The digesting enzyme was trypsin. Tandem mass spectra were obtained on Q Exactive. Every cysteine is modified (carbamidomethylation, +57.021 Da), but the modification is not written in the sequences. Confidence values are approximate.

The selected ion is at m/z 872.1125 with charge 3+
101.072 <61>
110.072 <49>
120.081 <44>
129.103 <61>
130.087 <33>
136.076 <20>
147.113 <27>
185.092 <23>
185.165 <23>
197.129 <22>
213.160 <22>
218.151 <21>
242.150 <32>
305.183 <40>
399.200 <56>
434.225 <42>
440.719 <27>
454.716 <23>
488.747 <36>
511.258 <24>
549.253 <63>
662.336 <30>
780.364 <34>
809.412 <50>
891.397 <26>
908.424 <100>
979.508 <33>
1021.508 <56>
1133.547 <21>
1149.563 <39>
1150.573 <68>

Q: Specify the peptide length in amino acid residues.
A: Residue count: 24.

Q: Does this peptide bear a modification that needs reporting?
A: Negative.

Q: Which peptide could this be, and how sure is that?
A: {"VLNHSDNQLQLTTGNGLFIDESAK": "99%"}

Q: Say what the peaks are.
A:
| m/z | ion |
|---|---|
| 908.424 | b8 |
| 1150.573 | y11 |
| 549.253 | y5 |
| 129.103 | y1-18 |
| 101.072 | imm. Q |
| 1021.508 | b9 |
| 809.412 | y7 |
| 110.072 | imm. H |
| 120.081 | imm. F |
| 434.225 | y4 |
| 305.183 | y3 |
| 1149.563 | b10 |
| 780.364 | b7 |
| 979.508 | y9 |
| 130.087 | y1-17 |
| 242.150 | internal QL |
| 662.336 | y6 |
| 147.113 | y1 |
| 891.397 | b8-17 |
| 511.258 | b9^2+ |
| 454.716 | b8^2+ |
| 185.165 | a2 |
| 213.160 | b2 |
| 218.151 | y2 |
| 1133.547 | y11-17 |

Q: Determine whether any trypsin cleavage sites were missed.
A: No, none.

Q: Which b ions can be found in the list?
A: b2, b7, b8, b9 and b10.

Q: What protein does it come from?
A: Alpha-1-antitrypsin (Spi2-4, B5BV03), residues 129 to 152 (not unique: other genes encoding it, 4).

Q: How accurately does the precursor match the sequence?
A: theoretical_mz=872.1084; error=+4.7 ppm.